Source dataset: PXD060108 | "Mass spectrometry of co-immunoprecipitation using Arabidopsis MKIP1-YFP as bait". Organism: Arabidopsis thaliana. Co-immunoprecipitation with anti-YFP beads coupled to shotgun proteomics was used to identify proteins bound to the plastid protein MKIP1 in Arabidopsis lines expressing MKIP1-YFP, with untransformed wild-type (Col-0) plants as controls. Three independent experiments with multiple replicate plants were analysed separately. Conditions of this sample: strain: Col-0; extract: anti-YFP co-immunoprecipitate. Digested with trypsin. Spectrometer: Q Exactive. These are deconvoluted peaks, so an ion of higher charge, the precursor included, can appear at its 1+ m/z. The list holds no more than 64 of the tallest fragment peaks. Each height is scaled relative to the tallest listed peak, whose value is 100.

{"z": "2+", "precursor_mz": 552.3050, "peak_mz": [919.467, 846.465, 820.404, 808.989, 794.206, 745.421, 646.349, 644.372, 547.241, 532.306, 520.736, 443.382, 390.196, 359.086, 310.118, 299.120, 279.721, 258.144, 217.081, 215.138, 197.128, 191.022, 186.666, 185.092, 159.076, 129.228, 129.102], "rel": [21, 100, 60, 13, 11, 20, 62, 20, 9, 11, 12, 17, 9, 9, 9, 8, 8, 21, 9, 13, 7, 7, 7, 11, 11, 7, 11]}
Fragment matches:
y1-H2O+: 129.102
b2+: 159.076
b3+: 258.144
y5+: 532.306
y6+: 646.349
y7+: 745.421
y8+: 846.465
Sequences that fit: {"SAVTVNSNLAK": "99%"}
PTMs: none | Error: -2.5 ppm | Share of listed intensity explained: 47% | Backbone bonds with an ion: 5 of 10 | Order taken from the database: S1-A2, S7-K11